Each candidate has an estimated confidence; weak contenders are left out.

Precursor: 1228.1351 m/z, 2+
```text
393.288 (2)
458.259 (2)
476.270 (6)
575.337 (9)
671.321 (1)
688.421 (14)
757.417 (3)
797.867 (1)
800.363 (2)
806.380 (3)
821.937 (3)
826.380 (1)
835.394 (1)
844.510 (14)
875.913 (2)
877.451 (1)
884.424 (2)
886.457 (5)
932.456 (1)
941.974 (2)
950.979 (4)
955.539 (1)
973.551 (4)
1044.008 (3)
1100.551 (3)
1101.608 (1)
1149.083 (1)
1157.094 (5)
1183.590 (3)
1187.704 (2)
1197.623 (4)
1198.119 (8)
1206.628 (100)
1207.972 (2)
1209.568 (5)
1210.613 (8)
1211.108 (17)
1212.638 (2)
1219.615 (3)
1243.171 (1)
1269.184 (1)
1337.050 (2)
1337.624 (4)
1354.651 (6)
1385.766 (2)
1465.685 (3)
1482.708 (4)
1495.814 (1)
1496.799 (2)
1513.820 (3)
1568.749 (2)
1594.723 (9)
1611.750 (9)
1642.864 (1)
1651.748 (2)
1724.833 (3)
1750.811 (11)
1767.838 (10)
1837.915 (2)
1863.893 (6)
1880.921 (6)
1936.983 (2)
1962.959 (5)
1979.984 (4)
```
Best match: [Carbamyl]-VLLGEEEEQRQQEGVIVELSK, strong
Mods: carbamylation on the N-terminus; Monoisotopic mass: 2454.2602 Da; Precursor error: -1.9 ppm; Explained intensity: 53%; Backbone bonds with an ion: 14 of 20; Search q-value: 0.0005; Neutral mass: 2454.256 Da
Peak annotations:
  476.27 y4
  575.34 y5
  688.42 y6
  844.51 y8
  973.55 y9
  1101.61 y10
  1385.77 y12
  1513.82 y13
  757.42 y13^2+
  1642.86 y14
  821.94 y14^2+
  886.46 y15^2+
  950.98 y16^2+
  1044.01 y18^2+
  1100.55 y19^2+
  1157.09 y20^2+
  1354.65 b11
  1482.71 b12
  1611.75 b13
  806.38 b13^2+
  1767.84 b15
  884.42 b15^2+
  1880.92 b16
  1979.98 b17
  458.26 y4-H2O
  955.54 y9-H2O
  1212.64 y11-NH3
  1495.81 y13-H2O
  1496.80 y13-NH3
  877.45 y15-H2O^2+
  941.97 y16-H2O^2+
  1209.57 b10-NH3
  1337.62 b11-NH3
  1465.69 b12-NH3
  1594.72 b13-NH3
  797.87 b13-NH3^2+
  1651.75 b14-NH3
  826.38 b14-NH3^2+
  1750.81 b15-NH3
  875.91 b15-NH3^2+
  1863.89 b16-NH3
  932.46 b16-NH3^2+
  1962.96 b17-NH3
  1219.62 precursor-NH3^2+

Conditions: Peptides were generated by digestion with trypsin. Fragmentation was carried out by CID, with LTQ Orbitrap as the instrument.